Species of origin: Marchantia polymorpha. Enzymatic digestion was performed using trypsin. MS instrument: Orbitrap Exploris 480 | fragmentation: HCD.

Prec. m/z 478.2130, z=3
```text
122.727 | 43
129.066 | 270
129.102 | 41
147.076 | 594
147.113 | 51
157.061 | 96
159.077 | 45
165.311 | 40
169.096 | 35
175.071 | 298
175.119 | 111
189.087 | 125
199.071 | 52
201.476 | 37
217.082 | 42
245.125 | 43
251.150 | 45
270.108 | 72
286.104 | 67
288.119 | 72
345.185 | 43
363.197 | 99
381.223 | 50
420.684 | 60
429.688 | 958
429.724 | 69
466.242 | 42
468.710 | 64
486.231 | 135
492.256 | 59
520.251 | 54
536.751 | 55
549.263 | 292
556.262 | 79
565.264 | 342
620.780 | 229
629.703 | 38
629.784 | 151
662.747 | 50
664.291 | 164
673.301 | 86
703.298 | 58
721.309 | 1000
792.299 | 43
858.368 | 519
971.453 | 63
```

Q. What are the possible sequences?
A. {"SSEGTLHGDGETSR": "99%"}

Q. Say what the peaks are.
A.
147.08  a2
157.06  b2-H2O
159.08  GT internal
175.07  b2
175.12  y1
189.09  TS internal
199.07  SE-H2O internal
217.08  SE internal
245.13  y2-NH3
251.15  LH internal
270.11  EGT-H2O internal
286.10  b3-H2O
288.12  EGT internal
345.19  y3-H2O
363.20  y3
420.68  y8-H2O^2
429.69  y8^2
486.23  y9^2
536.75  y10^2
549.26  y5
556.26  y11-H2O^2
565.26  y11^2
620.78  y12-H2O^2
629.78  y12^2
664.29  y6
673.30  y13^2
703.30  y7-H2O
721.31  y7
858.37  y8
971.45  y9